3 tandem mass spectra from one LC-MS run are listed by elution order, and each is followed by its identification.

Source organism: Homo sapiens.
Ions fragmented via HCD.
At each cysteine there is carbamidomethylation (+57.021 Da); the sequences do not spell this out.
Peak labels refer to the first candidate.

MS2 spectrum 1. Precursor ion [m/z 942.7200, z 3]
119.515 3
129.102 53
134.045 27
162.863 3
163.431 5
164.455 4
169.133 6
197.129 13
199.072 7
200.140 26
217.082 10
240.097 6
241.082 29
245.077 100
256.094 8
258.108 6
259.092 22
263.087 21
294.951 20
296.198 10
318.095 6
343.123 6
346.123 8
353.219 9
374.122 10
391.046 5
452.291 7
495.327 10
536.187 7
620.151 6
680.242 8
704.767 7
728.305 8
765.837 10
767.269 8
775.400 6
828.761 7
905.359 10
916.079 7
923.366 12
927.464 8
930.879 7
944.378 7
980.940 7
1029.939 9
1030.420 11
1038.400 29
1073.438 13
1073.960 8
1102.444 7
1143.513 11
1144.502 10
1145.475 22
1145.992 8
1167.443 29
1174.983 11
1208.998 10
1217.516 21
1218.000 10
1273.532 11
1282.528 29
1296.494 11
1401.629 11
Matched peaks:
y2-18: 245.077
y11: 1167.443
y10: 1038.400
internal EE-18: 241.082
y1: 134.045
b2: 200.140
b21^2: 1145.475
internal EE: 259.092
y2: 263.087
b23^2: 1217.516
internal PV: 197.129
b19^2: 1073.438
y9: 923.366
b24-17^2: 1273.532
b13: 1401.629
b11: 1143.513
y12: 1296.494
internal SE: 217.082
b5: 495.327
y3-18: 374.122
y9-18: 905.359
b23-17^2: 1208.998
internal PVV: 296.198
b18^2: 1029.939
y8: 767.269
internal SEE: 346.123
y7: 680.242
y5: 536.187
internal SE-18: 199.072
internal PV-28: 169.133
internal EQ-18: 240.097
internal EQ: 258.108
internal SDD: 318.095
Rank 1: AKPVVSDDDSEEEQEEDRSGSGSEED with an M+1 precursor (prob. 0.85) or none of these (prob. 0.15)

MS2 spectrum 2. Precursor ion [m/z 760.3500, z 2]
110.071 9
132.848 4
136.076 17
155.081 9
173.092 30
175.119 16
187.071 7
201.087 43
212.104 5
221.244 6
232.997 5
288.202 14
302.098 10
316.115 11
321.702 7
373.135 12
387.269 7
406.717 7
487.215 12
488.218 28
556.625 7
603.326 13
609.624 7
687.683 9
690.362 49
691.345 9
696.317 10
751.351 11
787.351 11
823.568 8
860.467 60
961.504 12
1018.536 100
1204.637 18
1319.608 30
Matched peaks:
y9: 1018.536
y7: 860.467
y5: 690.362
b2: 201.087
a2: 173.092
y12: 1319.608
y1: 175.119
y2: 288.202
y4: 603.326
b4: 373.135
y8: 961.504
b3: 316.115
p-18^2: 751.351
internal EDG: 302.098
internal GE: 187.071
Rank 1: AEDGEGTVASWELR (prob. 0.90)

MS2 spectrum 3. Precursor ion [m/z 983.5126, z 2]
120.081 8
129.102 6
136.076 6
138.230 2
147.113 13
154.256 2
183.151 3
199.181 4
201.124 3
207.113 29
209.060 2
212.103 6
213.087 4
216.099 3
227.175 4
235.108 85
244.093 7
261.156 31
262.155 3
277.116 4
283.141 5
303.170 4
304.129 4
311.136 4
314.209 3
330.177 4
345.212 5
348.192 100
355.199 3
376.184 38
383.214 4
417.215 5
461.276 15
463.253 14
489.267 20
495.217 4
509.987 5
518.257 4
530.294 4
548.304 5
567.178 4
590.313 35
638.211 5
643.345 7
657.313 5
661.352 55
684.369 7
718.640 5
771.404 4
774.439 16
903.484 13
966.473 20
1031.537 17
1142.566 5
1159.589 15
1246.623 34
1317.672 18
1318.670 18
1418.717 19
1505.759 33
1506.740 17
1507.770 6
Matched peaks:
b3: 348.192
b2: 235.108
y6: 661.352
y3: 376.184
y5: 590.313
y11: 1246.623
y14: 1505.759
y2: 261.156
a2: 207.113
y4: 489.267
y13: 1418.717
y12+i: 1318.670
y12: 1317.672
y9: 1031.537
y7: 774.439
b4: 461.276
y10: 1159.589
y1: 147.113
y8: 903.484
Imm-F: 120.081
y6-18: 643.345
y1-18: 129.102
y10-17: 1142.566
b5: 548.304
b5-18: 530.294
b3-18: 330.177
internal LL-28: 199.181
internal LL: 227.175
internal LLS: 314.209
internal SQ: 216.099
internal LS: 201.124
Rank 1: SFLLSTASQQEIATLDNK (prob. 0.99)